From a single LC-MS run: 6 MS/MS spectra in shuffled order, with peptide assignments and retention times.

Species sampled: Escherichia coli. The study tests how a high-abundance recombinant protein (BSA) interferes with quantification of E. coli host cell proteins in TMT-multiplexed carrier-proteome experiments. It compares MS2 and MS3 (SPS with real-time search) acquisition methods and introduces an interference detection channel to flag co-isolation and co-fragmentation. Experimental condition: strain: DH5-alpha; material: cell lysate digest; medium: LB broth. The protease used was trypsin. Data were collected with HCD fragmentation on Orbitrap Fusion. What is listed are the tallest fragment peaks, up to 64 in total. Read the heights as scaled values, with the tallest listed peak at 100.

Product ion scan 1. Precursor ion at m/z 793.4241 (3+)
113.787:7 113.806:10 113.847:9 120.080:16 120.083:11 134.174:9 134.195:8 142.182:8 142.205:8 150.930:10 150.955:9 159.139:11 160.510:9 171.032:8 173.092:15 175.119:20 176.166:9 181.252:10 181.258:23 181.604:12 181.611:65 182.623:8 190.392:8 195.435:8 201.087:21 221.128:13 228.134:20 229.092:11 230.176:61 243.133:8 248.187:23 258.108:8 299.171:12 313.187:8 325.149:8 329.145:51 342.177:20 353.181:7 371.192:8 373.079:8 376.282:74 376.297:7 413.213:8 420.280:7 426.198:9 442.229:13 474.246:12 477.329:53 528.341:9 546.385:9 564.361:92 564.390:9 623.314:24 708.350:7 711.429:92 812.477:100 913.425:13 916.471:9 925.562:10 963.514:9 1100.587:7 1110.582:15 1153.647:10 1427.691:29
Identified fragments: 376.282: y1 +K(+229.16) | 477.329: y2 +T | 564.361: y3 +S | 711.429: y4 +F | 812.477: y5 +T | 925.562: y6 +L | 1153.647: y8 +NN | 201.087: b2 +AE | 329.145: b3 +Q | 442.229: b4 +L | 913.425: b8 | 173.092: a2 | 228.134: internal-VQ | 243.133: internal-LE | 258.108: internal-EQ | 299.171: internal-VQA | 313.187: internal-QAL | 342.177: internal-NVQ | 353.181: internal-EQL-H2O | 371.192: internal-EQL | 120.080: imm F
Proposed peptides:
  AEQLEENVQALNNLTFSTK(+229.16) (confidence 0.99)
RT (min): 80.5

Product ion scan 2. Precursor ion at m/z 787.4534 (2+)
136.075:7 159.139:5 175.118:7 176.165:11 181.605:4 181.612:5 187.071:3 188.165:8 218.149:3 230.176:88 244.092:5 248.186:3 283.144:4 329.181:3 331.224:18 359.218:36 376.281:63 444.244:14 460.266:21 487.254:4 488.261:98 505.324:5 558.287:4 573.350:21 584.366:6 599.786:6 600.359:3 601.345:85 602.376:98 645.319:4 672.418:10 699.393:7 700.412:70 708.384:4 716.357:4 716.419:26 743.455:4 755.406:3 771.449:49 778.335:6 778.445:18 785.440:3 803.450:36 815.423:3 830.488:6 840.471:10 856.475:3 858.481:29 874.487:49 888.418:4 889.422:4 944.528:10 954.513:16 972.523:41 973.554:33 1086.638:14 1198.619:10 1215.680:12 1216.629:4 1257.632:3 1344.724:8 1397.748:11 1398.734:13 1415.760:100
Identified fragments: 376.281: y1 +K(+229.16) | 505.324: y2 +E | 602.376: y3 +P | 716.419: y4 +N | 803.450: y5 +S | 874.487: y6 +A | 973.554: y7 +V | 1086.638: y8 +I | 1215.680: y9 +E | 359.218: b1 +(+229.16)-E | 488.261: b2 +E | 601.345: b3 +I | 700.412: b4 +V | 771.449: b5 +A | 858.481: b6 +S | 972.523: b7 +N | 1198.619: b9 +PE | 584.366: y3-H2O | 699.393: y4-NH3 | 785.440: y5-H2O | 856.475: y6-H2O | 840.471: b6-H2O | 954.513: b7-H2O | 331.224: a1 | 460.266: a2 | 573.350: a3 | 672.418: a4 | 743.455: a5 | 830.488: a6 | 944.528: a7 | 778.445: parent-H2O(2+)
Proposed peptides:
  (+229.16)-EEIVASNPEK(+229.16) (confidence 0.99)
RT (min): 7.9

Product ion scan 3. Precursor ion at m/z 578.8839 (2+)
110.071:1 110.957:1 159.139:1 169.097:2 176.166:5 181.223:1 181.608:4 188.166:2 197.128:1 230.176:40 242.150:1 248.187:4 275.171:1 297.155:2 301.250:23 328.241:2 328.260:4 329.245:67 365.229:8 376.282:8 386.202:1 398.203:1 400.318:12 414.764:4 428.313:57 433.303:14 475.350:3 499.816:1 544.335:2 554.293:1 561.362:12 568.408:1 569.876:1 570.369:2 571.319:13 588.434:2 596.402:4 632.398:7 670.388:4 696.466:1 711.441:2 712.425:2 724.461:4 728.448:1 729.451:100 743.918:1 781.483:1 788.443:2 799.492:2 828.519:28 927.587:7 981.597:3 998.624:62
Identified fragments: 376.282: y1 +K(+229.16) | 433.303: y2 +G | 561.362: y3 +Q | 632.398: y4 +A | 729.451: y5 +P | 365.229: y5(2+) | 828.519: y6 +V | 414.764: y6(2+) | 329.245: b1 +(+229.16)-V | 428.313: b2 +V | 596.402: b4 +PA | 724.461: b5 +Q | 781.483: b6 +G | 544.335: y3-NH3 | 712.425: y5-NH3 | 301.250: a1 | 400.318: a2 | 568.408: a4 | 696.466: a5 | 569.876: parent-H2O(2+) | 570.369: parent-NH3(2+) | 169.097: internal-PA | 197.128: internal-VP
Proposed peptides:
  (+229.16)-VVPAQGK(+229.16) (confidence 0.99)
RT (min): 6.5

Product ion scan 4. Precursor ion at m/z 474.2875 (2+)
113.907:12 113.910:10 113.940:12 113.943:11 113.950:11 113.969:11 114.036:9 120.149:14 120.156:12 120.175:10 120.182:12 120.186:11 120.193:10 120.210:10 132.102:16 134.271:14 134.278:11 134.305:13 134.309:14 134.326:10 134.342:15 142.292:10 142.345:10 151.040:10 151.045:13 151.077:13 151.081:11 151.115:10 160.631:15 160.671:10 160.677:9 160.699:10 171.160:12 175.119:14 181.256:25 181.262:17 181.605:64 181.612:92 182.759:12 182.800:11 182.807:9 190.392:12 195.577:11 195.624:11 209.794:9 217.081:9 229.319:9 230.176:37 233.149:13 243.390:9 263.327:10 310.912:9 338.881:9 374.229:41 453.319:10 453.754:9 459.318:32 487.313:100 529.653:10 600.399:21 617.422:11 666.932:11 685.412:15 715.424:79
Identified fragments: 132.102: y1 +L | 233.149: y2 +T | 374.229: b2 +(+229.16)-SG | 487.313: b3 +L | 600.399: b4 +L | 715.424: b5 +D | 459.318: a3
Proposed peptides:
  (+229.16)-SGLLDTL (confidence 0.90)
RT (min): 57.9

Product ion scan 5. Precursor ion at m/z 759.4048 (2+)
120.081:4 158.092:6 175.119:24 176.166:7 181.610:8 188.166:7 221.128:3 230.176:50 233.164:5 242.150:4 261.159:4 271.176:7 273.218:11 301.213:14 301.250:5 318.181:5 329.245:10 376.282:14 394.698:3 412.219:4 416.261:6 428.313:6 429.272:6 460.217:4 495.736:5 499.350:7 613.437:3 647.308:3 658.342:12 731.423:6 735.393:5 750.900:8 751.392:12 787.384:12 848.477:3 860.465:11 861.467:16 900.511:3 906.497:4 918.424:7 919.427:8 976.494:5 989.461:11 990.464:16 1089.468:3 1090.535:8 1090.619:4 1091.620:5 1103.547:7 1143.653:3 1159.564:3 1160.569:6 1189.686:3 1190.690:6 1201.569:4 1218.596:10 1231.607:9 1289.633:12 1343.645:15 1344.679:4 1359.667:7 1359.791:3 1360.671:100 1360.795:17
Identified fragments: 175.119: y1 +R | 416.261: y4 +GAL | 731.423: y7 +MAL | 860.465: y8 +E | 301.213: b1 +(+229.16)-A | 429.272: b2 +Q | 658.342: b4 +ND | 787.384: b5 +E | 918.424: b6 +M | 989.461: b7 +A | 1159.564: b9 +LG | 158.092: y1-NH3 | 271.176: y2-NH3 | 273.218: a1 | 750.900: parent-NH3(2+) | 242.150: internal-ALG
Proposed peptides:
  (+229.16)-AQNDEMALGALR (confidence 0.99)
RT (min): 15.9

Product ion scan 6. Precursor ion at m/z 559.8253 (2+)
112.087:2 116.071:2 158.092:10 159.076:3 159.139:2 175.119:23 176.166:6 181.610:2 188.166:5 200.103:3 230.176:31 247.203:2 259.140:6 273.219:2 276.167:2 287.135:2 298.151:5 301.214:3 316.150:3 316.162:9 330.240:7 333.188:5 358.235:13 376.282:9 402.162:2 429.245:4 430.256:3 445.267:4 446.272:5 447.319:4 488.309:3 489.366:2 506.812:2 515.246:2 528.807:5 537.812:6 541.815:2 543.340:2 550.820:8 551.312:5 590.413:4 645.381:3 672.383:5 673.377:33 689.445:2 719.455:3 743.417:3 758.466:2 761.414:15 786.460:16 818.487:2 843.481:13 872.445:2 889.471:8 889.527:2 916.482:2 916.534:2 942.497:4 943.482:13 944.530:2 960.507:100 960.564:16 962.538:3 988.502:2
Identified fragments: 175.119: y1 +R | 276.167: y2 +T | 333.188: y3 +G | 446.272: y4 +L | 761.414: y7 +SDI | 358.235: b1 +(+229.16)-Q | 445.267: b2 +S | 673.377: b4 +DI | 786.460: b5 +L | 843.481: b6 +G | 944.530: b7 +T | 158.092: y1-NH3 | 259.140: y2-NH3 | 316.162: y3-NH3 | 429.245: y4-NH3 | 743.417: y7-H2O | 330.240: a1 | 645.381: a4 | 758.466: a5 | 916.534: a7 | 550.820: parent-H2O(2+) | 551.312: parent-NH3(2+) | 316.150: internal-SDI | 112.087: imm R-NH3
Proposed peptides:
  (+229.16)-QSDILGTR (confidence 0.98)
RT (min): 6.7